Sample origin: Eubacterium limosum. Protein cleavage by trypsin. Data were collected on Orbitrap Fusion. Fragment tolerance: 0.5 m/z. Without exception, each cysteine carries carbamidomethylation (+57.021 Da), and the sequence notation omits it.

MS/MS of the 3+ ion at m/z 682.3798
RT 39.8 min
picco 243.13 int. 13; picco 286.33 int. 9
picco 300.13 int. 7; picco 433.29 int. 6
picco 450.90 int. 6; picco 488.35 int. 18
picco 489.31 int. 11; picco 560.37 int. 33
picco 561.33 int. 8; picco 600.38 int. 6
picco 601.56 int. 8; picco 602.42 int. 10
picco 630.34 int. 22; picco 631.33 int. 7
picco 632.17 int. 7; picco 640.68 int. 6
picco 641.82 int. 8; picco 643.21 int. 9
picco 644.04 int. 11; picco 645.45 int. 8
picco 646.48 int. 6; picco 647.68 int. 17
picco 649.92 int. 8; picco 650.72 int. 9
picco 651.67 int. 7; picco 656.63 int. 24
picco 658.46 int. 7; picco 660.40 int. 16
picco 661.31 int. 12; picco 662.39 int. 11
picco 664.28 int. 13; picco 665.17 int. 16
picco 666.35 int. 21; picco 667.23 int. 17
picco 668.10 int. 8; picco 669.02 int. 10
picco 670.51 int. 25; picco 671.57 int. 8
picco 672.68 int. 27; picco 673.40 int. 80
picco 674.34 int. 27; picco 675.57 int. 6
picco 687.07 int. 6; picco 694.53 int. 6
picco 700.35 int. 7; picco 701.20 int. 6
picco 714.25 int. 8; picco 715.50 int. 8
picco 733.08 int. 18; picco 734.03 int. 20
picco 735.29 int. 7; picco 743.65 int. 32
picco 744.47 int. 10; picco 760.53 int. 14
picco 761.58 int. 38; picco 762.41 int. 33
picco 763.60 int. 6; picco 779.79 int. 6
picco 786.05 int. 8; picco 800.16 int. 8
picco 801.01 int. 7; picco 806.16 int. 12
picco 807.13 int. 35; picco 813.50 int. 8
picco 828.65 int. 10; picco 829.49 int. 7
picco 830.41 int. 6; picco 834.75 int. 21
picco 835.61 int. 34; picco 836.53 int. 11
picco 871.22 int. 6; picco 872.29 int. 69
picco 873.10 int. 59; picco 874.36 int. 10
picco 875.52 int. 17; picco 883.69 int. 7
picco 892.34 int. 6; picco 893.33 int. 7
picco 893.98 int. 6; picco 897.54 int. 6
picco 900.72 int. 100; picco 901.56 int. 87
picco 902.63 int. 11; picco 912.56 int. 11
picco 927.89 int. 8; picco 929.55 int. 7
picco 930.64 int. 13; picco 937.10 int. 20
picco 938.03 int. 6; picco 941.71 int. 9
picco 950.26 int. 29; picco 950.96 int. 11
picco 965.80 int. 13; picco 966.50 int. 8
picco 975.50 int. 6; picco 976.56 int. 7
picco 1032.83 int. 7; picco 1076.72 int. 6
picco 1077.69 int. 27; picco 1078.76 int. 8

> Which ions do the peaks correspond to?
y8++ = 450.90 | b9++ = 488.35 | y5+ or b5+ = 560.37 | b12++ = 630.34 | a6+ = 645.45 | y6+ or b6+ = 673.40 | y14++ or b14++ = 743.65 | b7+ = 760.53 | y15++ = 800.16 | y16++ = 835.61 | b17++ = 900.72 | b18++ = 950.26 | b9+ = 975.50

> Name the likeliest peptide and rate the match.
FLDALLSSQGLNLINEAVK (99%)

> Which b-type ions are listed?
b7, b9, b12, b17 and b18.

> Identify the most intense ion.
m/z 900.72: b17++, the first 17 residues (FLDALLSSQGLNLINEA), charge 2+.